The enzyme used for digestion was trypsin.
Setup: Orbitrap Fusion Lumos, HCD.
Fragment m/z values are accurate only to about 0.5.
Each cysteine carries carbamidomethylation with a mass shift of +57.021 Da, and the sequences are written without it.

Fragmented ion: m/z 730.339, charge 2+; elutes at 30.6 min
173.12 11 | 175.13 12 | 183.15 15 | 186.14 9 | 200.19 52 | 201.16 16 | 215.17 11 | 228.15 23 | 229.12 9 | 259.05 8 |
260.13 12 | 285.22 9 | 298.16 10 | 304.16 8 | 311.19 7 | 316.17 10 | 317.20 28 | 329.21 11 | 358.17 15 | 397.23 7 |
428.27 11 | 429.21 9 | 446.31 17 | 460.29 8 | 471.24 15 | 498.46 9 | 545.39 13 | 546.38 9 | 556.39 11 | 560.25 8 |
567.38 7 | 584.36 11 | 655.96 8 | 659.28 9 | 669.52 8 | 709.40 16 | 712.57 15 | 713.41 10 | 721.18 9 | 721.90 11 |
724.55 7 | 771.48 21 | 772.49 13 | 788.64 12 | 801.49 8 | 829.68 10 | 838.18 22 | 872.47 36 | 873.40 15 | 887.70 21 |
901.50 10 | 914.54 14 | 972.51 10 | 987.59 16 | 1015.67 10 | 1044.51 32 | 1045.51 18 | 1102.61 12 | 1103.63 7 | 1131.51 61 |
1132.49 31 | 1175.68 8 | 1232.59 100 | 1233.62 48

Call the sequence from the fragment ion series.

Precursor m/z = 730.339, charge = 2+, neutral mass = 1458.663 Da.

y series read C-terminus first; origin at water plus a proton (19.018):
y1 175.13: +156.11 = R
y2 304.16: +129.03 = E
y? 709.40: +405.24 = a gap, left open
y? 872.47: +163.07 = Y
y? 987.59: +115.12 = D
y? 1044.51: +56.92 = G
y? 1131.51: +87.00 = S
y? 1232.59: +101.08 = T
Difference between MH+ and the last y ion: 227.08 = a gap that could be A + R, or K/Q + V, or L/I + N

b ladder from the N-terminus, baseline proton = 1.007:
b2 228.15: +227.14 = a gap that could be A + R, or K/Q + V, or L/I + N
b3 329.21: +101.06 = T
b? 914.54: +585.33 = a gap, left open

Joining the ladders at b 914.54 and y 709.40: 163.26 = Y
Joining the ladders at b 914.54 and y 304.16: 241.98 = a gap that could be E + L/I, or K/Q + N

Reading, N- to C-terminus: (227.14 Da)TSGDYY(241.98 Da)ER (unresolved stretches are given as masses).

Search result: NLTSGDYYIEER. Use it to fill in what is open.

227.14 Da is NL, whose residues add up to 227.127.
241.98 Da is IE, whose residues add up to 242.127.
Total: 1458.663 Da calculated, 1458.663 Da from the precursor.

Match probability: 99%
Labelled peaks:
175.13	y1
200.19	a2
228.15	b2
304.16	y2
311.19	b3-H2O
329.21	b3
560.25	a6
709.40	y5
872.47	y6
873.40	y6 isotope
914.54	b8
987.59	y7
1044.51	y8
1045.51	y8 isotope
1131.51	y9
1132.49	y9 isotope
1232.59	y10
1233.62	y10 isotope